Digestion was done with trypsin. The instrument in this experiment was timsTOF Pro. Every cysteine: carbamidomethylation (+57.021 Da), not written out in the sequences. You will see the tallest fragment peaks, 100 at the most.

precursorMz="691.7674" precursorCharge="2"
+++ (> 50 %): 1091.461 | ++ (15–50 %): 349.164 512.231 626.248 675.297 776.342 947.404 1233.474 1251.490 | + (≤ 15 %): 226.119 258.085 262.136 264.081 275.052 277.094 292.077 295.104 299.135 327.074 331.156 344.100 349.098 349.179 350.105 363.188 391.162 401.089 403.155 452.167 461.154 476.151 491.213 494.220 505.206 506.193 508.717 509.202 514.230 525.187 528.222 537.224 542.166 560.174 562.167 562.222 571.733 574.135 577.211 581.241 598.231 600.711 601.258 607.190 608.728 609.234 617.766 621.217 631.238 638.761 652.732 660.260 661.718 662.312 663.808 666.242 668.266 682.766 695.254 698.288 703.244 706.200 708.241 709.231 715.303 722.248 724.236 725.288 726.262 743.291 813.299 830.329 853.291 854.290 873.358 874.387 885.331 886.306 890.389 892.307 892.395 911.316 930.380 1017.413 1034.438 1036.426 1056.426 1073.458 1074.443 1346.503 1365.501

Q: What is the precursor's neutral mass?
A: The value is 1381.520 Da, the product of (m/z − 1.00728) and 2.

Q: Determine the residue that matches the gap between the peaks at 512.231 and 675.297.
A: With a residue mass of 163.063, tyrosine (Y) matches the gap of 163.066.

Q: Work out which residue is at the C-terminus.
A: Lysine, K.

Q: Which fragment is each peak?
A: 262.136 -> y2, 512.231 -> y4, 675.297 -> y5, 776.342 -> y6, 890.389 -> y7, 947.404 -> y8, 1034.438 -> y9, 1091.461 -> y10, 1251.490 -> y11, 626.248 -> y11^2+, 292.077 -> b2, 349.098 -> b3, 607.190 -> b6, 708.241 -> b7, 331.156 -> y3-18, 494.220 -> y4-18, 873.358 -> y7-17, 930.380 -> y8-17, 1017.413 -> y9-17, 508.717 -> y9-18^2+, 1073.458 -> y10-18, 1074.443 -> y10-17, 537.224 -> y10-18^2+, 1233.474 -> y11-18, 853.291 -> b8-18, 264.081 -> a2, 682.766 -> prec-18^2+

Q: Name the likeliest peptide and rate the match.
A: MCGSGNTYYSDK
Confidence: 99%

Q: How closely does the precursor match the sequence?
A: The calculated m/z is 691.7712, so the error is -5.5 ppm.

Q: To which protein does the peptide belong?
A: Ig-like domain-containing protein (A0A8C1ZTR4, Cyprinus carpio), residues 63 to 74 (not unique: other genes encoding it, 2).

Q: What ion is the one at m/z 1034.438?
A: The ion y9 accounts for m/z 1034.438: the last 9 residues (SGNTYYSDK), charge 1+.